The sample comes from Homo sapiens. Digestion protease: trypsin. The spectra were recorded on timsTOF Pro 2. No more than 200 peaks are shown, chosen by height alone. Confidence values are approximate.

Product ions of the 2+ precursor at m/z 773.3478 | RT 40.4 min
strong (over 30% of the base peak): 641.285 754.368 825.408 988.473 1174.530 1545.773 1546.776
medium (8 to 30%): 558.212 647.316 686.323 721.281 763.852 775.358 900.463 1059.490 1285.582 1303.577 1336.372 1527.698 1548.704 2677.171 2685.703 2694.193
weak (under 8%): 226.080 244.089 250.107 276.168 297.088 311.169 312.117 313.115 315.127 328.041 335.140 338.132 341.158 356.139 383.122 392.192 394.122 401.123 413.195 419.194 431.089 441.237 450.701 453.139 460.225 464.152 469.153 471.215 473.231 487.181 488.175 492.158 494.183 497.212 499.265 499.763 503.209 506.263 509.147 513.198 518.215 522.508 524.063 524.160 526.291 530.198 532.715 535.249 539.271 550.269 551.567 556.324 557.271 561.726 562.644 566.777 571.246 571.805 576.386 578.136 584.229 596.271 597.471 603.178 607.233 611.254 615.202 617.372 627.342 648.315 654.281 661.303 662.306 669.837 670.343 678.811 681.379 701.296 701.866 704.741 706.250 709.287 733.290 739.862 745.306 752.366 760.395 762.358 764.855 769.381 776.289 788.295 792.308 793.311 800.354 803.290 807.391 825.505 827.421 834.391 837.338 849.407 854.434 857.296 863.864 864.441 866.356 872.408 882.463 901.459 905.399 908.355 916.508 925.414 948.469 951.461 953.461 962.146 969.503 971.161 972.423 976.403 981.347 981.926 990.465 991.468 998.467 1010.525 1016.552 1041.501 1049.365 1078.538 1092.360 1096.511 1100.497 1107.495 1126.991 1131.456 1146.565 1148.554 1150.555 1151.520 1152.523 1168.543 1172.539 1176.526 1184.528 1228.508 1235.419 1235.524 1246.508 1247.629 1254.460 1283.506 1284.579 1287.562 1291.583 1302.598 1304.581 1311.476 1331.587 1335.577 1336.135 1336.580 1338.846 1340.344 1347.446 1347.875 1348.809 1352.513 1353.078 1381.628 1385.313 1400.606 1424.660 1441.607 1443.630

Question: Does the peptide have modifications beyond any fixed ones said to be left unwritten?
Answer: Yes, deamidation on N9.

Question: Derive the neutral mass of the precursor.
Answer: 1544.681 Da, calculated as (m/z − 1.00728) × 2.

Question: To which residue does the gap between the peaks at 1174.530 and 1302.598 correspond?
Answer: Gap 128.068: glutamine (Q), residue mass 128.059.

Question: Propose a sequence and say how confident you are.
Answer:
- NEQDAYAIN(deam)SYTR [strong]

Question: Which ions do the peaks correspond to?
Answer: {"226.080": "b2-H2O", "244.089": "b2", "276.168": "y2", "315.127": "int(QDA)", "487.181": "b4", "558.212": "b5", "641.285": "y5", "721.281": "b6", "754.368": "y6", "792.308": "b7", "793.311": "b7 isotope", "807.391": "y7-H2O", "825.408": "y7", "905.399": "b8", "988.473": "y8", "1041.501": "y9-H2O", "1059.490": "y9", "1174.530": "y10", "1284.579": "y11-H2O", "1285.582": "y11-NH3", "1302.598": "y11"}